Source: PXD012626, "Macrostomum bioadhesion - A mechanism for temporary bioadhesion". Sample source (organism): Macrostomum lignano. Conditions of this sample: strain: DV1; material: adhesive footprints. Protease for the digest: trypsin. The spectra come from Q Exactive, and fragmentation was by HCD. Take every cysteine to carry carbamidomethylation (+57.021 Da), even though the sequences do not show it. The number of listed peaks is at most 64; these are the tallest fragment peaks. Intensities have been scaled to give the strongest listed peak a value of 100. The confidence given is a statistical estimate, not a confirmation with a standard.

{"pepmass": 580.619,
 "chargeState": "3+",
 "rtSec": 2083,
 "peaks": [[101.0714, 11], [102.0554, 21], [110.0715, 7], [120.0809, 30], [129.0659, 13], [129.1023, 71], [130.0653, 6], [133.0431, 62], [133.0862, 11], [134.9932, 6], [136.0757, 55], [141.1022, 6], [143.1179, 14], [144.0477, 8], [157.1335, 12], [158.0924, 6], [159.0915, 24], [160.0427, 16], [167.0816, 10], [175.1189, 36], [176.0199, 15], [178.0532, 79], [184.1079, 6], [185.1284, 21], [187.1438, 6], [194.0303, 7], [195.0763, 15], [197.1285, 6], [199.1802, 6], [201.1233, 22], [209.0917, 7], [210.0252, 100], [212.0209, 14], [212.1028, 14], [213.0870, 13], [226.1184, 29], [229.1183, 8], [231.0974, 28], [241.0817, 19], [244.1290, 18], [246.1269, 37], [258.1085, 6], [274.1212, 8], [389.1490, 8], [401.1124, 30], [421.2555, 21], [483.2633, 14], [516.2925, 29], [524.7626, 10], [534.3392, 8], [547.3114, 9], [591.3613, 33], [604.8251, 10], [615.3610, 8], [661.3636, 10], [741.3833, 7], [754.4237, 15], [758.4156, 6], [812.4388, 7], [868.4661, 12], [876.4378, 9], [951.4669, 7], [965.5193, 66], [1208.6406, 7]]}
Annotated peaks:
ion	m/z
a(1)+	102.0554
imm(F)	120.0809
imm(C(cam))	133.0431
imm(Y)	136.0757
y(1)-NH3+	158.0924
y(1)+	175.1189
a(2)+	231.0974
b(2)-H2O+	241.0817
int(CID)	389.1490
b(3)-H2O+	401.1124
y(3)+	421.2555
y(8)++	483.2633
y(4)+	534.3392
y(9)++	547.3114
y(5)+	591.3613
y(10)++	604.8251
y(11)++	661.3636
y(12)++	741.3833
y(6)+	754.4237
y(7)+	868.4661
y(8)+	965.5193
y(10)+	1208.6406
Best hit: EECIDKPNYGLFVR - near certain
Modified residues: only the fixed ones | Calculated mass: 1738.8349 Da | Cleavages seen: 11 of 13 | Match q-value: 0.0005 | Measured neutral mass: 1738.835 Da | Order not fixed by the main ion series: F12-V13